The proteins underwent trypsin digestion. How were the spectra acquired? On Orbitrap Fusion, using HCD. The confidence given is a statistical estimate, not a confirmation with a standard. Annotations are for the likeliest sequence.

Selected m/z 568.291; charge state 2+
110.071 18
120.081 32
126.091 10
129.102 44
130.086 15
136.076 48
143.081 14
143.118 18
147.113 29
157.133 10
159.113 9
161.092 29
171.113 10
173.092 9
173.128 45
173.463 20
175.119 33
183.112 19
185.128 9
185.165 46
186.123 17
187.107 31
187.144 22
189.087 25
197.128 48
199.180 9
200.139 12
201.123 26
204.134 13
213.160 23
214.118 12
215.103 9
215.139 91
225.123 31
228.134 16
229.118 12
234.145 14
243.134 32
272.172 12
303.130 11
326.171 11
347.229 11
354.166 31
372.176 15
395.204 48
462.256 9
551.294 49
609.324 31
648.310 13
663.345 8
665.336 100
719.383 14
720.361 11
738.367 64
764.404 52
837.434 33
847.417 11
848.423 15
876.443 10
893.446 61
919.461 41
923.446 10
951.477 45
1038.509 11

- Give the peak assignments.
  136.076: imm Y
175.119: y1
214.118: int GVG
215.139: a2
225.123: b2-H2O
243.134: b2
354.166: b3-H2O
372.176: b3
395.204: y3
551.294: y5
648.310: y6-NH3
665.336: y6
764.404: y7
893.446: y8

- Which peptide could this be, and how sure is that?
  ELEVNGVGYR, high, 99%